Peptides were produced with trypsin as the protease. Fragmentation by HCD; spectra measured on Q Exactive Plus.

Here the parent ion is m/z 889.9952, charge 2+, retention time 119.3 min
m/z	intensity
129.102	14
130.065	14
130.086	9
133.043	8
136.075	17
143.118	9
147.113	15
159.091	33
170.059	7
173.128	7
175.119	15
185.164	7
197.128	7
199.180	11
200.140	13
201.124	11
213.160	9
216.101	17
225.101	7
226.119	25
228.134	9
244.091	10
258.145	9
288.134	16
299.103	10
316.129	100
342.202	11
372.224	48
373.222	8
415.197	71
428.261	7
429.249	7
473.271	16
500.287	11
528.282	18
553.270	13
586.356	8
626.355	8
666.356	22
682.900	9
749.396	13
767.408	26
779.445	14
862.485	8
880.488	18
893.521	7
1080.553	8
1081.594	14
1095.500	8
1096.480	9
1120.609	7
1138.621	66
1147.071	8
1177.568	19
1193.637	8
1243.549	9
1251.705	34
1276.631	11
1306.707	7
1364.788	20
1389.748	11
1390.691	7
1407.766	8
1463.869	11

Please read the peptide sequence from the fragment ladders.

The 2+ precursor at m/z 889.9952 corresponds to a neutral mass of 1777.976 Da.

The y-ion series, read from the C-terminus, with a start of 19.018 (water plus a proton):
y1 147.113: +128.095 = K
y3 372.224: +225.111 = a mass that would fit P + Q
y4 473.271: +101.047 = T
y5 586.356: +113.085 = L/I
y ion 893.521: +307.165 = a stretch of undetermined residues
y ion 1081.594: +188.073 = a mass that would fit G + M, or S + T
y ion 1138.621: +57.027 = G
y ion 1251.705: +113.084 = L/I
y ion 1364.788: +113.083 = L/I
y ion 1463.869: +99.081 = V
From: last y ion; to: whole peptide (MH+); difference: 315.11 = a mass that would fit E + W

b ions in order from the N-terminus, measured from a proton (1.007):
b2 316.129: +315.122 = a mass that would fit E + W
b3 415.197: +99.068 = V
b4 528.282: +113.085 = L/I
b ion 1080.553: +552.271 = a stretch of undetermined residues
b ion 1193.637: +113.084 = L/I
b ion 1306.707: +113.070 = L/I
b ion 1407.766: +101.059 = T
From: last b ion; to: whole peptide (MH+ - H2O); difference: 353.21 = a stretch of undetermined residues

b 1080.553 plus y 893.521 differs from the neutral mass plus two protons by 194.08 = H(+57.02)

Result: [315.122]VLLG[188.073]H(cam)LLT[225.111]K, incomplete where a mass is shown. Each L may be isoleucine.

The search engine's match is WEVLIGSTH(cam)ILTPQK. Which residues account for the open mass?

315.122 Da is WE, whose residues add up to 315.122.
188.073 Da is ST, whose residues add up to 188.080.
225.111 Da is PQ, whose residues add up to 225.111.
Its calculated mass is 1777.973 Da, and the precursor gives 1777.976.

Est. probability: 90%
Identified fragments: y1-H2O 129.102; y1-NH3 130.086; y1 147.113; W immonium 159.091; internal VL-CO 185.164; internal VL 213.160; internal PQ 226.119; y2-NH3 258.145; a2 288.134; b2 316.129; internal EVL 342.202; y3 372.224; b3 415.197; y4 473.271; a4 500.287; b4 528.282; y5 586.356; y11++ 626.355; y12++ 682.900; b7-H2O 767.408; y7 893.521; b9 1080.553; y9 1081.594; y10-H2O 1120.609; y10 1138.621; b10 1193.637; y11 1251.705; b11 1306.707; y12 1364.788; b12-H2O 1389.748; b12 1407.766; y13 1463.869